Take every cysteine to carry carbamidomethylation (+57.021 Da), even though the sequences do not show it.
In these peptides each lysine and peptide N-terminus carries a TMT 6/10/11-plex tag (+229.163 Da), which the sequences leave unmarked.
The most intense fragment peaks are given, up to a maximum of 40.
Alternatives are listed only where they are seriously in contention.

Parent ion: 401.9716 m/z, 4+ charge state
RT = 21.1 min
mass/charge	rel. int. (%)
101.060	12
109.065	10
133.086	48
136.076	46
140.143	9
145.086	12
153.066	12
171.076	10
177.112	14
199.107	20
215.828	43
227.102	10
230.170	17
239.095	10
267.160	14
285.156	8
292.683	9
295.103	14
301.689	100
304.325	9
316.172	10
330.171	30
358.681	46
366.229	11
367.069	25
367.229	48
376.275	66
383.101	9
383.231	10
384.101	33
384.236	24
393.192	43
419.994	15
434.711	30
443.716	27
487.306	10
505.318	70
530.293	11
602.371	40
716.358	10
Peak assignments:
136.076 immonium Y
199.107 int PE-CO
227.102 int PE
230.170 whole tag
292.683 y3-H2O(2+)
301.689 y3(2+)
330.171 b3(2+)
358.681 b4(2+)
367.229 b1
376.275 y1
393.192 b5-H2O(2+)
443.716 b6-H2O(2+)
487.306 y2-H2O
505.318 y2
530.293 b2
602.371 y3
716.358 b4
Assignment: HYEGSTVPEK
Posterior probability: 0.99
Chemical formula: C66[13C]8H115N15[15N]2O22
Intensity explained: 61%
Backbone bonds with an ion: 7 of 9
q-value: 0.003

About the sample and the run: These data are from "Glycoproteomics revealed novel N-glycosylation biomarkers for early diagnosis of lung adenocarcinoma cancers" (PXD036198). Species: Homo sapiens. The study asked whether plasma protein N-glycosylation sites can serve as biomarkers for early diagnosis of lung adenocarcinoma. Plasma from stage I lung adenocarcinoma patients and healthy controls was TMT-labelled, enriched for N-glycopeptides and analysed by LC-MS/MS. Only a few fraction runs of one multiplexed set are deposited here. The peptides result from digestion with trypsin. Instrument: Q Exactive HF, HCD.